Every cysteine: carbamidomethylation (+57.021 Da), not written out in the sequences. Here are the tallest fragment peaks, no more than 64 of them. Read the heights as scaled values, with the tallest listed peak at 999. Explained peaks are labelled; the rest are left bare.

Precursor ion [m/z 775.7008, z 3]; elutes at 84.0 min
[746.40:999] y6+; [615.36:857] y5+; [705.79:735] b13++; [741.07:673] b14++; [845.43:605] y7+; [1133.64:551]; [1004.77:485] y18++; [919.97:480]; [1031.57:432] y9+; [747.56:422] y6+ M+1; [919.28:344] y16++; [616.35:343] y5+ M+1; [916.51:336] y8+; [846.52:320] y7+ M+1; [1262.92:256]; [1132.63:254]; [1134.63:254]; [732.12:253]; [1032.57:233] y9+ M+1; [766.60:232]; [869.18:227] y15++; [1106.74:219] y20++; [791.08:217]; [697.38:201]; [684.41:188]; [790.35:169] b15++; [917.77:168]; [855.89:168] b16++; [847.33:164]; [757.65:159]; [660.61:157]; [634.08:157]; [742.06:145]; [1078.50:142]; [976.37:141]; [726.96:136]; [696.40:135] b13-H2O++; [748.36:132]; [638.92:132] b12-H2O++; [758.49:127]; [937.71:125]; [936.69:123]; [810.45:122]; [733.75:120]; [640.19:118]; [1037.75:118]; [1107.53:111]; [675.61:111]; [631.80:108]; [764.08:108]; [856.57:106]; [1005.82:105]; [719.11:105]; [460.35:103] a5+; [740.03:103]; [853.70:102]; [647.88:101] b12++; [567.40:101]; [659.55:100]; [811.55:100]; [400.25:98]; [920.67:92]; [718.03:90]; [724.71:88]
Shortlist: {"IGFGLTGSHCTYDAVMPEIEK": "confident"}
Mods: only the fixed ones; Error: -0.5 ppm; Explained intensity: 54%; Bond coverage: 9 of 20; Source protein: Dipicolinate synthase subunit B (HNR31_000709, A0A7W0BZB1); Location: 8-28; Protein's organism: Thermaerobacillus caldiproteolyticus; Observed mass: 2324.081 Da; Order not fixed by the main ion series: G2-F3, G4-L5, G7-Y12, P17-K21

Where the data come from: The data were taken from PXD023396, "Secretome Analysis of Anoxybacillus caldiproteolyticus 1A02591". Organism of origin: Thermaerobacillus caldiproteolyticus. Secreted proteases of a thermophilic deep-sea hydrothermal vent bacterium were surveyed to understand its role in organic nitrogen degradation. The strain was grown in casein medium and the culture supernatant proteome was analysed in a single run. Peptides were generated by digestion with trypsin. The fragmentation method was CID, and the measurements were made on LTQ Orbitrap Elite. MS2 resolution: low (0.5 m/z tolerance).